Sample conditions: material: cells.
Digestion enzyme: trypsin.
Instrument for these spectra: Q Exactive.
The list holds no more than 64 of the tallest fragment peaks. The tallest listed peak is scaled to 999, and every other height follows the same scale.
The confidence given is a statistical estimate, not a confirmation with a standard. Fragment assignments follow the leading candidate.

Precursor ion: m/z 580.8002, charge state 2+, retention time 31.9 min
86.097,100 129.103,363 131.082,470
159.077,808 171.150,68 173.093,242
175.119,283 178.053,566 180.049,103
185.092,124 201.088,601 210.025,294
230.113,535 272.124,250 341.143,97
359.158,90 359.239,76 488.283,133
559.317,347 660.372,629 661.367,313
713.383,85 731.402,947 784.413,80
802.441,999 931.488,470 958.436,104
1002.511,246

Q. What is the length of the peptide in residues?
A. 12 residues in total.

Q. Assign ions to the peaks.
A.
175.119 y1 +R
359.239 y3 +LA
488.283 y4 +E
559.317 y5 +A
660.372 y6 +T
731.402 y7 +A
802.441 y8 +A
931.488 y9 +E
1002.511 y10 +A
159.077 b2 +SA
230.113 b3 +A
359.158 b4 +E
713.383 y7-H2O
341.143 b4-H2O
131.082 a2
173.093 int AT
201.088 int AE
272.124 int AAE
86.097 immonium L/I

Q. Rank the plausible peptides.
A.
- SAAEAATAELAR [99%]

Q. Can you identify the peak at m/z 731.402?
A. The identity of the m/z 731.402 peak is y7: the last 7 residues (ATAELAR), charge 1+.

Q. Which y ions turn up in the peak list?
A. y1, y3, y4, y5, y6, y7, y8, y9 and y10.